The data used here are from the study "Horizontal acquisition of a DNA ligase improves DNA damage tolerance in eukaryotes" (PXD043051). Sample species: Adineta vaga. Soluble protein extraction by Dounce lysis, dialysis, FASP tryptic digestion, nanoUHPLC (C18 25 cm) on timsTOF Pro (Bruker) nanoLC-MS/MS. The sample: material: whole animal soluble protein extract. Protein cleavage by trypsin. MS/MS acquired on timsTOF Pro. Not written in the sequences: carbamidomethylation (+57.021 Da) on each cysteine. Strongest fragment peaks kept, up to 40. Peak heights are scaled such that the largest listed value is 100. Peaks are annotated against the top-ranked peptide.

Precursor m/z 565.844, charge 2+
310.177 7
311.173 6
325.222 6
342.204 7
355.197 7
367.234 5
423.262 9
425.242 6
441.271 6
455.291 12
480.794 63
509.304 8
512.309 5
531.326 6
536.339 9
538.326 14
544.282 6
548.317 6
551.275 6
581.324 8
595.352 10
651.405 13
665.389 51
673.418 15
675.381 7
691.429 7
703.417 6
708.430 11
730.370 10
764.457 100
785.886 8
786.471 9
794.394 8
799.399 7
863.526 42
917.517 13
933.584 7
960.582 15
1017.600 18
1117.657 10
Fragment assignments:
m/z 310.177: y2 +YK
m/z 423.262: y3 +I
m/z 665.389: y5 +EI
m/z 764.457: y6 +V
m/z 863.526: y7 +V
m/z 960.582: y8 +P
m/z 480.794: y8²⁺
m/z 1017.600: y9 +G
m/z 509.304: y9²⁺
m/z 367.234: b4
m/z 595.352: b6 +VE
m/z 708.430: b7 +I
m/z 342.204: internal VEI
m/z 425.242: internal PVVE
m/z 441.271: internal VVEI
m/z 455.291: internal VEII
m/z 538.326: internal PVVEI
m/z 651.405: internal PVVEII
Putative peptide: LGPVVEIIYK (prob. 99%)
Mods: none
Calculated monoisotopic mass: 1129.6747 Da
Matched intensity: 70%
Bonds covered: 8 of 9
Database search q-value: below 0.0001
Observed mass: 1129.673 Da